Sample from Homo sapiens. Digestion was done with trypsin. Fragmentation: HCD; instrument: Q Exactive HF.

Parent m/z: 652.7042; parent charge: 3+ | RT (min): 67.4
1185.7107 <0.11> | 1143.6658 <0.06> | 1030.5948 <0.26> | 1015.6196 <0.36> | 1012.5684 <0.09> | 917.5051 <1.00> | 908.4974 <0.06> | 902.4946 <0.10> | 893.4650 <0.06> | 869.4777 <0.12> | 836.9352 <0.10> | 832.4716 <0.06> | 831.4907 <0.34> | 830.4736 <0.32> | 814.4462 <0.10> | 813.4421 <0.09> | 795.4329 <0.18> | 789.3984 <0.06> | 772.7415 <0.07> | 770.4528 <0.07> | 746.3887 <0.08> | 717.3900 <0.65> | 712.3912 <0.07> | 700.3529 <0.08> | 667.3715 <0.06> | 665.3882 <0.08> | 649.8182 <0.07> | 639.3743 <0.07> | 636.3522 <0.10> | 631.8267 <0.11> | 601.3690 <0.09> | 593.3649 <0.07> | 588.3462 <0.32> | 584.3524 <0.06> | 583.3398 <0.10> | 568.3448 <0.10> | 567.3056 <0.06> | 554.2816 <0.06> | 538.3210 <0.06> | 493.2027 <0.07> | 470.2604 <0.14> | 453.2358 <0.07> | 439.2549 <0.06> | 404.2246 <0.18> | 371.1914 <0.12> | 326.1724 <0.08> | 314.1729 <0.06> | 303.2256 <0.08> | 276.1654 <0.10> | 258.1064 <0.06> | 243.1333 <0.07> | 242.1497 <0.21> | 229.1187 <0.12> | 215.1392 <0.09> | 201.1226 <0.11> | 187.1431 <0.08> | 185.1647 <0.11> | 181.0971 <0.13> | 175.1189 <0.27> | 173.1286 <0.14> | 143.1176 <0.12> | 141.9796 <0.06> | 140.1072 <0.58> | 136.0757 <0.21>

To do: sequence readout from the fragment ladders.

The precursor's neutral mass is 1955.091 Da, given m/z 652.7042 and charge 3+.

The y ions, taken from the C-terminus, build up from water plus a proton (19.018):
y1 175.1189: +156.1011 = R
y2 276.1654: +101.0465 = T
y3 404.2246: +128.0592 = Q
y 588.3462: +184.1216 = maybe A + L/I; order not shown
y 717.3900: +129.0438 = E
y 830.4736: +113.0836 = L/I
y 917.5051: +87.0315 = S
y 1030.5948: +113.0897 = L/I
y 1143.6658: +113.0710 = L/I
What remains between the final y ion and the whole peptide (MH+)? 812.43 = a stretch that the mass alone does not identify

Reading from the N-terminal end, the b series starts at a proton (1.007):
b2 242.1497: +241.1424 = maybe L/I + Q; order not shown
b3 371.1914: +129.0417 = E
b4 470.2604: +99.0690 = V
b5 583.3398: +113.0794 = L/I
b6 712.3912: +129.0514 = E
b7 813.4421: +101.0509 = T

Result: [241.1424 Da]EVLETLLSLE[184.1216 Da]QTR, incomplete where a mass is shown. Mass does not tell L from I, so L stands for either.

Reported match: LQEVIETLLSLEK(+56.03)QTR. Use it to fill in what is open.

The gap of 241.1424 is LQ, calculated 241.143.
The gap of 184.1216 is K(+56.03), calculated 184.121.
Its calculated mass is 1955.094 Da, and the precursor gives 1955.091.

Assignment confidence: good, 90%
Identified fragments: 917.5051 is y7, 717.3900 is y5, 830.4736 is y6, 588.3462 is y4, 175.1189 is y1, 1030.5948 is y8, 242.1497 is b2, 404.2246 is y3, 795.4329 is b7-H2O, 470.2604 is b4, 173.1286 is int. LS-CO, 371.1914 is b3, 229.1187 is int. EV, 201.1226 is int. LS, 276.1654 is y2, 583.3398 is b5, 215.1392 is int. TL, 813.4421 is b7, 1012.5684 is y8-H2O, 187.1431 is int. TL-CO, 712.3912 is b6, 453.2358 is b4-NH3, 243.1333 is int. IE, 908.4974 is b8-H2O, 1143.6658 is y9, 314.1729 is int. EK(+56.03), 258.1064 is int. QE